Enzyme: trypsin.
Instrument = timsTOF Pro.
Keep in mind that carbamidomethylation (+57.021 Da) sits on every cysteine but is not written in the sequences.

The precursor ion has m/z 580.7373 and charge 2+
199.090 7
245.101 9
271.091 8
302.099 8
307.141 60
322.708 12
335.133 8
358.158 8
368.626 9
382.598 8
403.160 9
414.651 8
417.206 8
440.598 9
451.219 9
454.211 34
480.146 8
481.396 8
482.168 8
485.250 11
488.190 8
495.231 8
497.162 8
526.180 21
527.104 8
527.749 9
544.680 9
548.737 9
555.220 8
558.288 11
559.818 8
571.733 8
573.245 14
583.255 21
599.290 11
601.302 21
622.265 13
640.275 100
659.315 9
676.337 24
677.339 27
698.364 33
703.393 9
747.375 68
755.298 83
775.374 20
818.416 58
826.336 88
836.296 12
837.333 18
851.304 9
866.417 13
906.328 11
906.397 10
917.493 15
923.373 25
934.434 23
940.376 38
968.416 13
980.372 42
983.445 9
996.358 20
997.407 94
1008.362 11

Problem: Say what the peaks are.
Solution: 302.099 = DGE internal; 307.141 = y2; 335.133 = b3; 454.211 = y3; 571.733 = precursor-H2O++; 583.255 = y4; 622.265 = y5-H2O; 640.275 = y5; 755.298 = y6; 826.336 = y7; 940.376 = y8; 980.372 = y9-NH3; 996.358 = b9-H2O; 997.407 = y9

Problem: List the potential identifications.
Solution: YGNADGEFCK
Confidence: 0.99